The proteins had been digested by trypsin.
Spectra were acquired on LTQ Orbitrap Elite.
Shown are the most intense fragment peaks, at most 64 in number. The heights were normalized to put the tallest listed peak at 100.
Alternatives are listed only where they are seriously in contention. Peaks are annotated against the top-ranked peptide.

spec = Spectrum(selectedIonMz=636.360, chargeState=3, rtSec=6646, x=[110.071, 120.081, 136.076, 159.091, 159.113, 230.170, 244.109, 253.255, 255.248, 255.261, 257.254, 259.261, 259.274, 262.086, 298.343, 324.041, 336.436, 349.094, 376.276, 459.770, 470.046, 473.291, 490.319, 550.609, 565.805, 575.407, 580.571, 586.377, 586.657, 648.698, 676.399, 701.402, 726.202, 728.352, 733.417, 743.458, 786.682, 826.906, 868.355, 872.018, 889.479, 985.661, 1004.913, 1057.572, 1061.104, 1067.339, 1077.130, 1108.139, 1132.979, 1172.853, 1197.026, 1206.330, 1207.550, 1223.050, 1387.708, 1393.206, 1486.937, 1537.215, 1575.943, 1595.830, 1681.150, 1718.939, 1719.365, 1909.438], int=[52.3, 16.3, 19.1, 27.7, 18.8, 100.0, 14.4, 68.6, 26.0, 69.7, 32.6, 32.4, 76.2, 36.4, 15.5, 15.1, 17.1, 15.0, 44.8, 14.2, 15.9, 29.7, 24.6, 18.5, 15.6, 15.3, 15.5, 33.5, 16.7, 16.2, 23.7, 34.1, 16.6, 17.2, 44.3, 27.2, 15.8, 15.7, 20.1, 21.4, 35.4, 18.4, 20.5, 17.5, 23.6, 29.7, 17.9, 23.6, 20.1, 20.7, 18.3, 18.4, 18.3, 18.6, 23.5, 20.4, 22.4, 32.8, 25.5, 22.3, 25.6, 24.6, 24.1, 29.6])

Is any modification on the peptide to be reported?
Yes (a TMT 6/10/11-plex tag on K2 and a TMT 6/10/11-plex tag on K13).

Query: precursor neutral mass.
Taking the proton mass 1.00728 off the m/z and then multiplying by 3 gives 1906.058 Da.

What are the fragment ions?
376.28: y1+ +K(tmt)
490.32: y2+ +N
676.40: y3+ +W
733.42: y4+ +G
473.29: b2+ +DK(tmt)
586.38: b3+ +L
701.40: b4+ +D
889.48: b6+ +TS
1057.57: b8-H2O+
159.09: imm W
230.17: cleaved tag

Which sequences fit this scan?
DK(tmt)LDTSVSVGWNK(tmt)
How sure: confident, 99%

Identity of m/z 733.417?
That peak, m/z 733.417, is y4+: the last 4 residues (GWNK), charge 1+.